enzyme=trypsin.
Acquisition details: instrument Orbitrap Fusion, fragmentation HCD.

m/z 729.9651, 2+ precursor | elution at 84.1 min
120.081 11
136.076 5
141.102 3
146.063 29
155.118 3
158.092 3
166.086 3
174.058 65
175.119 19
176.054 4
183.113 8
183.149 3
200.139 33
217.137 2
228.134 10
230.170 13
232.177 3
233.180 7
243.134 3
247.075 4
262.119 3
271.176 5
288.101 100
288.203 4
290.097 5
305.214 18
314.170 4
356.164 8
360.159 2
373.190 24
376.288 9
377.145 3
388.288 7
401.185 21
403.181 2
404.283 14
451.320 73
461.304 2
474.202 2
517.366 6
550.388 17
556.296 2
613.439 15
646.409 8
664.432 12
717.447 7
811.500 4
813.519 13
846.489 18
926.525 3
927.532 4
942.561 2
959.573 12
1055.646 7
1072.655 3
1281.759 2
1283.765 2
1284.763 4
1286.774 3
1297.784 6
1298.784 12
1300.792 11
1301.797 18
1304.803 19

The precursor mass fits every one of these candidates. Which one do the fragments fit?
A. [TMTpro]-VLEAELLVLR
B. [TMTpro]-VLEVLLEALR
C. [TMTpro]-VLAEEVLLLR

(A)
Matched b and y ions by option: 13 for A, 8 for B and 9 for C.

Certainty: very high
Peak assignments: 158.092 (y1-17), 175.119 (y1), 271.176 (y2-17), 288.203 (y2), 305.214 (intact tag), 376.288 (a1), 404.283 (b1), 517.366 (b2), 613.439 (y5), 646.409 (b3), 717.447 (b4), 813.519 (y7), 846.489 (b5), 942.561 (y8), 959.573 (b6), 1055.646 (y9), 1072.655 (b7)